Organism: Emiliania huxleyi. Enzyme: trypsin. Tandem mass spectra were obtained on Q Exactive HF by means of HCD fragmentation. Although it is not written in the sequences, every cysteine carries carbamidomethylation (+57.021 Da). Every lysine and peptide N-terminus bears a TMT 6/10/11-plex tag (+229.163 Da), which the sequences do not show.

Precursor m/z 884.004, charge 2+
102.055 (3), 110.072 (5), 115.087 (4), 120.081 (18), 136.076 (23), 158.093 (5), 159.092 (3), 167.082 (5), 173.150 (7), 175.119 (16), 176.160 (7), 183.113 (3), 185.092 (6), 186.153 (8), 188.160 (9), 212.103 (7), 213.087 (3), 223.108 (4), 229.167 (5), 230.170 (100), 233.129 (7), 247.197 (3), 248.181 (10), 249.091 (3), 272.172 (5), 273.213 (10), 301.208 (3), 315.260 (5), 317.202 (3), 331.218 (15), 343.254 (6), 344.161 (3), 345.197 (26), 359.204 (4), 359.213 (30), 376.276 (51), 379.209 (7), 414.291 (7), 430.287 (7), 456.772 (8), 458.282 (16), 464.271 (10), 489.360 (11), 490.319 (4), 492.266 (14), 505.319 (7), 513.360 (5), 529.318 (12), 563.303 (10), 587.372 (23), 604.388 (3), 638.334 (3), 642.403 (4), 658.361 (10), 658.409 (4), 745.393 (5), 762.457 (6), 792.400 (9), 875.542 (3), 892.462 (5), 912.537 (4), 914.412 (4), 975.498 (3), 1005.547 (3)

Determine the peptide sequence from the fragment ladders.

Precursor at m/z 884.004 and 2+, hence neutral mass 1765.993 Da.

y ions read from the C-terminal end; the starting point is water plus a proton (19.018):
y1 376.276: +357.258 = K(+229.16)
y2 489.360: +113.084 = L/I
y? 762.457: +273.097 = maybe C(+57.02) + L/I, or S + W; order not shown
y? 875.542: +113.085 = L/I
Taking the last y ion from MH+ leaves 891.46 = a gap that this step does not resolve

b series from the N-terminal end, starting value H+ (1.007):
b1 359.213: +358.206 = E with the terminal +229.16
b2 458.282: +99.069 = V
b3 529.318: +71.036 = A
b4 658.361: +129.043 = E
b5 745.393: +87.032 = S
b6 892.462: +147.069 = F
b7 1005.547: +113.085 = L/I

Together the steps give EVAESFL[273.097 Da]LK, with each open stretch written as its mass. Mass does not tell L from I, so L stands for either.

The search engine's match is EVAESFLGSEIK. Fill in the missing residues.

Gap 273.097 -> GSE (273.096)
Whole peptide: calculated 1765.987 Da, measured 1765.993.

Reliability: near certain, 99%
Identified fragments: 230.170 tag ion; 376.276 y1; 359.213 b1; 120.081 immonium F; 458.282 b2; 331.218 a1; 529.318 b3; 489.360 y2; 658.361 b4; 430.287 a2; 762.457 y5; 745.393 b5; 892.462 b6; 102.055 immonium E; 875.542 y6; 1005.547 b7